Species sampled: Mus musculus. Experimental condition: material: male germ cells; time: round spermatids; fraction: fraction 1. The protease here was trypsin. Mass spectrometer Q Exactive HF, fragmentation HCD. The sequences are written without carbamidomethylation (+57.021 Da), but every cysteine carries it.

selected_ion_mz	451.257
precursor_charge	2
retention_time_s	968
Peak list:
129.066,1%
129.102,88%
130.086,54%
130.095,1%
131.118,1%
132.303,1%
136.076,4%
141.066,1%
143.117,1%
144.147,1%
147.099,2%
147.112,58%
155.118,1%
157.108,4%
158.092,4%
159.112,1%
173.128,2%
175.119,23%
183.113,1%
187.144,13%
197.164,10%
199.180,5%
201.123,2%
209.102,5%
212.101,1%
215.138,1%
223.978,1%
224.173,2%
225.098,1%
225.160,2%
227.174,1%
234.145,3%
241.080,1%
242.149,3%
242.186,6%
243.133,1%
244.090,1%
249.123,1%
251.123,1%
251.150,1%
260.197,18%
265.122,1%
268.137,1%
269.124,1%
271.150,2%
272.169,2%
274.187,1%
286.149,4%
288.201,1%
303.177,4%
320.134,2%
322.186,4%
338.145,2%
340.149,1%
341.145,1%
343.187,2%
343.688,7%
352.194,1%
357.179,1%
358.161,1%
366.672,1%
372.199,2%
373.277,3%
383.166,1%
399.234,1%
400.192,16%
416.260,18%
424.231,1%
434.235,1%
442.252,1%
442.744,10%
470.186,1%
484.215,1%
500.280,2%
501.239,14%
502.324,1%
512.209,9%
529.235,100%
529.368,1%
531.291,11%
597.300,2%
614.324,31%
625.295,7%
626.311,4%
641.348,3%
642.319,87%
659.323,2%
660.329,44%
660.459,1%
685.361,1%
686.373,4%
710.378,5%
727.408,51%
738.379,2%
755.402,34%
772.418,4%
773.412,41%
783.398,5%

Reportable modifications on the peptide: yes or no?
The answer is no.

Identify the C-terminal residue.
Lysine, i.e. K.

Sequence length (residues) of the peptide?
It has 7 residues.

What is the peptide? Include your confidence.
RNEELLK, probability 0.95

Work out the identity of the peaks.
- 129.102: y1-H2O
- 130.086: y1-NH3
- 147.112: y1
- 199.180: int. LL-CO
- 215.138: int. EL-CO
- 227.174: int. LL
- 242.186: y2-H2O
- 243.133: int. EL
- 244.090: int. NE
- 260.197: y2
- 265.122: b4^2
- 271.150: b2
- 372.199: a3
- 373.277: y3
- 383.166: b3-NH3
- 400.192: b3
- 442.252: precursor-H2O^2
- 442.744: precursor-NH3^2
- 501.239: a4
- 502.324: y4
- 512.209: b4-NH3
- 529.235: b4
- 614.324: a5
- 625.295: b5-NH3
- 642.319: b5
- 727.408: a6
- 738.379: b6-NH3
- 755.402: b6

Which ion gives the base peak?
The peak at m/z 529.235 comes from b4, that is, the first 4 residues (RNEE), charge 1+.

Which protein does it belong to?
Cilia- and flagella-associated protein 184 (Cfap184, Q9CR92), residues 454 to 460 (shared; other genes: 2).

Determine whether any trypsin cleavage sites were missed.
Yes; the enzyme missed 1, after R1.